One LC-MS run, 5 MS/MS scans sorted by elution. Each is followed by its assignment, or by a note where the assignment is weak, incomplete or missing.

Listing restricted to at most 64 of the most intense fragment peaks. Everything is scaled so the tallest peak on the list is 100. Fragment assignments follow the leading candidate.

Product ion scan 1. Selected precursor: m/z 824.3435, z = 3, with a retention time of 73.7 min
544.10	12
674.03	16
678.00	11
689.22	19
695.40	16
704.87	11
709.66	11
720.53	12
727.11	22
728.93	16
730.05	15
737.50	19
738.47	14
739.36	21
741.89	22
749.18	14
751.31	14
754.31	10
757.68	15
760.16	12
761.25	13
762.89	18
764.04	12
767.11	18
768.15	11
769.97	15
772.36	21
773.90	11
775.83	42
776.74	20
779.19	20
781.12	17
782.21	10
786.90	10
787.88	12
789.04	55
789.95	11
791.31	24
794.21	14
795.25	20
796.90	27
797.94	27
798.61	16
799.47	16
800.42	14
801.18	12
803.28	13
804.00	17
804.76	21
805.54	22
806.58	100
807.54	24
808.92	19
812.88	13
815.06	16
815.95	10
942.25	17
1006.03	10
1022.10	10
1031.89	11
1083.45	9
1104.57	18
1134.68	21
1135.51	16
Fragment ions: 689.22 (y6), 760.16 (y7), 775.83 (b14^2+), 789.04 (y14^2+), 1006.03 (b18^2+), 1022.10 (b9)
Match: NADM[+15.9949]GEEMQQDAVDC[+57.0215]ATQALEK with an M+1 precursor [less likely, 30%]; alternatively NADMGEEM[+15.9949]QQDAVDC[+57.0215]ATQALEK with an M+1 precursor [less likely, 20%]
These differ only in where the modification sits.

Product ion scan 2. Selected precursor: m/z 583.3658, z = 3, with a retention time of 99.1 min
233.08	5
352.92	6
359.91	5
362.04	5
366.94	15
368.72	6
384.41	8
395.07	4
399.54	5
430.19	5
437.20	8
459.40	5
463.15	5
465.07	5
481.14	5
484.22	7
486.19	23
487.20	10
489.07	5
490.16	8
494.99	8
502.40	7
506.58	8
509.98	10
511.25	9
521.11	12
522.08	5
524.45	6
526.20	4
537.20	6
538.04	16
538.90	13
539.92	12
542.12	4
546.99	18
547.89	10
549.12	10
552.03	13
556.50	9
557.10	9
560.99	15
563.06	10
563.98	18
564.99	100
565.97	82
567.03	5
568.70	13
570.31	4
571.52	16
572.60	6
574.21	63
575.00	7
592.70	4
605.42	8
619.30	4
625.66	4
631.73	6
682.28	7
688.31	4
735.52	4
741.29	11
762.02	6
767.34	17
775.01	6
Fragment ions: 486.19 (y4), 557.10 (y5), 682.28 (b9), 767.34 (y7), 775.01 (y17^2+)
Match: VVVAGAAGGIGQPLALLLK with an M+1 precursor [about even, 45%]

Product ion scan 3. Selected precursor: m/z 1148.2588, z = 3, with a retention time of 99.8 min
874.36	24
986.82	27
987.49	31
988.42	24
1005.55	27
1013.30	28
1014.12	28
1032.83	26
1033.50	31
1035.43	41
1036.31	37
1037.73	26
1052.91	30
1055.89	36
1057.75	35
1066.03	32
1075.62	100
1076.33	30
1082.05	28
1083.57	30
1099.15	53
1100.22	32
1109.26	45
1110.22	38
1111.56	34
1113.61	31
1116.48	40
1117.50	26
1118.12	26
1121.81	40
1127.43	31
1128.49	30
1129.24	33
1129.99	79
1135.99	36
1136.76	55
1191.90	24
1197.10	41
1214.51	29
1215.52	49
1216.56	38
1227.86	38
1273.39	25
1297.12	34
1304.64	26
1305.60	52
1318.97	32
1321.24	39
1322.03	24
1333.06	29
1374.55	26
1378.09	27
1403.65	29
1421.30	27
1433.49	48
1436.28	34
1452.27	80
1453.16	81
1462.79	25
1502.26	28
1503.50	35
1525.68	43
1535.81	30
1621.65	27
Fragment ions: 987.49 (y9), 988.42 (y9 isotope), 1037.73 (y19^2+), 1066.03 (y20^2+), 1214.51 (y11), 1318.97 (y25^2+), 1403.65 (y27^2+), 1452.27 (y28^2+), 1502.26 (y29^2+), 1621.65 (y32^2+)
Match: TVPAAVPGITFLSGGQSEEEASVNLNAINTVDLK with an M+1 precursor [less likely, 20%]; alternatively TVPAAVPGITFLSGGQSEEEASVNLN[+0.9840]AINTVDLK [less likely, 10%]; alternatively TVPAAVPGITFLSGGQSEEEASVN[+0.9840]LNAINTVDLK [less likely, 10%]; alternatively TVPAAVPGITFLSGGQSEEEASVNLNAIN[+0.9840]TVDLK [less likely, 5%]

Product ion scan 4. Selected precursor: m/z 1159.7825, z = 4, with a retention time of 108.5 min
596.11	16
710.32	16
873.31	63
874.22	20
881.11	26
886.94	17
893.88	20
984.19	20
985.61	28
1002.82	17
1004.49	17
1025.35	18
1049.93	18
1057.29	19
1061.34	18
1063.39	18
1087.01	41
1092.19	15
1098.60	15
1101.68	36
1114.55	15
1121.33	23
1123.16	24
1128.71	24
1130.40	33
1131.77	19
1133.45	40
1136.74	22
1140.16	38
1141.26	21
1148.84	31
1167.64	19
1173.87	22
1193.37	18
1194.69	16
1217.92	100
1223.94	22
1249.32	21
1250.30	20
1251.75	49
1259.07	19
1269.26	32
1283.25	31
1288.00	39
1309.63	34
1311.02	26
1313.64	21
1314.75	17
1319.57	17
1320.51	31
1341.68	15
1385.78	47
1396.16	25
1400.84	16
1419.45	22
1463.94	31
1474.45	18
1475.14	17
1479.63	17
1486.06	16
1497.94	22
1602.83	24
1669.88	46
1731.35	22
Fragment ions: 710.32 (y5), 873.31 (y6), 874.22 (y6 isotope), 1057.29 (y8), 1173.87 (b21^2+), 1283.25 (y32^3+), 1400.84 (b25^2+), 1474.45 (b26^2+)
Match: VSDC[+57.0215]VVEPYNTTLAVNQLVENTDHTFC[+57.0215]LDNEALYDIC[+57.0215]FR with an M+1 precursor [about even, 45%]

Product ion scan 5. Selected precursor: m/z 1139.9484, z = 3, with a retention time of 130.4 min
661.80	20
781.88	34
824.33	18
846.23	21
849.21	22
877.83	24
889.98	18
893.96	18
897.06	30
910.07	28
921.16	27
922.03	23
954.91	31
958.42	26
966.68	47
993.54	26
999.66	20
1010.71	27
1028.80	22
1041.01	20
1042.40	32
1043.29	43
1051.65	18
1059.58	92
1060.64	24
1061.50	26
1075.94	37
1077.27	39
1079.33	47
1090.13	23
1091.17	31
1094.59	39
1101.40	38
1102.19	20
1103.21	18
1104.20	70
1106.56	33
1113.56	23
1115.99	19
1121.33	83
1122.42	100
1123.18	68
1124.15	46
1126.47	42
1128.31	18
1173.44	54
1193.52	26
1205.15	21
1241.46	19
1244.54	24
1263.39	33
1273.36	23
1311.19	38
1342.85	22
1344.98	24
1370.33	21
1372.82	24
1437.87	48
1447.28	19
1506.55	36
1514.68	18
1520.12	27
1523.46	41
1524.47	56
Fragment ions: 781.88 (b16^2+), 846.23 (b17^2+), 849.21 (y8), 910.07 (b18^2+), 966.68 (b19^2+), 993.54 (a11), 1059.58 (y10), 1060.64 (y10 isotope), 1113.56 (y20^2+ or b22-H2O^2+), 1122.42 (b22^2+), 1173.44 (y11), 1244.54 (y12), 1372.82 (y13), 1523.46 (y28^2+)
Match: GSGAVPTPQLIIGELEQQLLQANPILEAFGNAK with an M+1 precursor [about even, 60%]

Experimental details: Species sampled: Pieris rapae rapae. Conditions of this sample: health: wild-caught adult male. Cleaved with trypsin. Instrument and fragmentation method: Orbitrap Fusion Lumos, CID. Fragment tolerance: 0.5 m/z.